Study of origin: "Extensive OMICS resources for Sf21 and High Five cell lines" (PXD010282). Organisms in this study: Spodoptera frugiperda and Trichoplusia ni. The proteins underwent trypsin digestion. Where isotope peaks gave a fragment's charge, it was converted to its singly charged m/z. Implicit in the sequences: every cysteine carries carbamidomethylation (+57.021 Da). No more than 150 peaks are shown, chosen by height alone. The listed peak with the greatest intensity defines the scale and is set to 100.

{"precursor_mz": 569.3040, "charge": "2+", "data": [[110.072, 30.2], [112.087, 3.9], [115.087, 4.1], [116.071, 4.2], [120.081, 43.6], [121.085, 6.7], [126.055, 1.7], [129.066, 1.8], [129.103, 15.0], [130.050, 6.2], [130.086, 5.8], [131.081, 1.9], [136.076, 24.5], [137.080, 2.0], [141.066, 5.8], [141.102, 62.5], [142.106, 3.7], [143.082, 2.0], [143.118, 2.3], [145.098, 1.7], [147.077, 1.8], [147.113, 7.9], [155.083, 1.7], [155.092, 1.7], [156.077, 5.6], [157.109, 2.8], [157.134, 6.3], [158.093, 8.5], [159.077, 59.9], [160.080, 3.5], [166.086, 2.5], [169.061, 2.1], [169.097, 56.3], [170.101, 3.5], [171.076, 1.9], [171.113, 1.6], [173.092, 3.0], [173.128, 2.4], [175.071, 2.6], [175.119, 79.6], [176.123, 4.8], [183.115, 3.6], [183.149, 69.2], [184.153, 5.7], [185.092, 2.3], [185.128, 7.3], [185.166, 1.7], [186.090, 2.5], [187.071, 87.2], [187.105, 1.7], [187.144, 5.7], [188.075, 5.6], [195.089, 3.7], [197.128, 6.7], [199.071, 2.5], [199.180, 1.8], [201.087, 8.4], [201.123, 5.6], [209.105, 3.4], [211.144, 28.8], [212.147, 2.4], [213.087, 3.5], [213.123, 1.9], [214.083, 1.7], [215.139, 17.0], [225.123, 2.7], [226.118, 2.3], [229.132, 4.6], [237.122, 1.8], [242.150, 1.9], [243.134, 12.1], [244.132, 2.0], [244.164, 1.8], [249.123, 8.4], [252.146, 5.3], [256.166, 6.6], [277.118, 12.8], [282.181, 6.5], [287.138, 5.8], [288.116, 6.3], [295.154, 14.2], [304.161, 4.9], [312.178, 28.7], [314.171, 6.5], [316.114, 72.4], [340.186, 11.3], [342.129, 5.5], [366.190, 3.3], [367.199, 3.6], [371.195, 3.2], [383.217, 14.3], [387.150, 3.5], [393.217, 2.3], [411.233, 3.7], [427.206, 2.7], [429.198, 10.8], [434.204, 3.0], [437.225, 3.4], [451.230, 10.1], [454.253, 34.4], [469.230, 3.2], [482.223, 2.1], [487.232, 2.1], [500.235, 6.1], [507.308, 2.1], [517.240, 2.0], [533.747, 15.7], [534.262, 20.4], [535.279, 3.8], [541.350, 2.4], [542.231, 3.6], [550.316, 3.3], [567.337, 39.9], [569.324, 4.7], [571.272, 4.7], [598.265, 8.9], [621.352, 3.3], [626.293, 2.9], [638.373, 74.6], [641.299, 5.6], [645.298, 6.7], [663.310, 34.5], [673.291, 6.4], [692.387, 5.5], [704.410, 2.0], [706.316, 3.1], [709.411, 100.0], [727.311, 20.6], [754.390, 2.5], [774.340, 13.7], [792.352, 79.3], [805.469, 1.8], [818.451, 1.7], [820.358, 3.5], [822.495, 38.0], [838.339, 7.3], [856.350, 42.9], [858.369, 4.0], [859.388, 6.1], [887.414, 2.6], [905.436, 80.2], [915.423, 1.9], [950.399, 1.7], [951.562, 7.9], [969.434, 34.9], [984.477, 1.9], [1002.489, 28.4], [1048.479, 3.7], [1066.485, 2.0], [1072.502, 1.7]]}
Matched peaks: 709.411 = y7; 187.071 = b2; 175.119 = y1; 638.373 = y6; 316.114 = b3; 159.077 = a2; 567.337 = y5; 822.495 = y8; 454.253 = y4; 110.072 = H immonium; 312.178 = y2; 215.139 = internal-EL-CO; 383.217 = y3; 295.154 = y2-NH3; 243.134 = internal-EL; 429.198 = b4; 158.093 = y1-NH3; 201.087 = internal-AE; 185.128 = internal-LA; 256.166 = internal-LAA; 314.171 = internal-AEL; 157.134 = internal-LA-CO; 288.116 = a3; 500.235 = b5; 188.075 = b2 isotope; 692.387 = y7-NH3; 176.123 = y1 isotope; 571.272 = b6; 115.087 = internal-AA-CO; 112.087 = R-NH3 immonium; 160.080 = a2 isotope; 437.225 = y4-NH3; 209.105 = internal-AH; 621.352 = y6-NH3; 366.190 = y3-NH3; 173.092 = internal-AE-CO; 157.109 = y1-H2O; 225.123 = internal-EL-H2O; 169.061 = b2-H2O; 482.223 = b5-H2O; 143.082 = internal-AA; 805.469 = y8-NH3
Possible sequences:
  DAELAALAAHR, probability 0.99
Elemental formula: C48H80N16O16
Calculated mass: 1136.5938 Da
Precursor mass error: -0.3 ppm
Bond coverage: 9 of 10
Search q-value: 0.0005
Protein's organism: Spodoptera frugiperda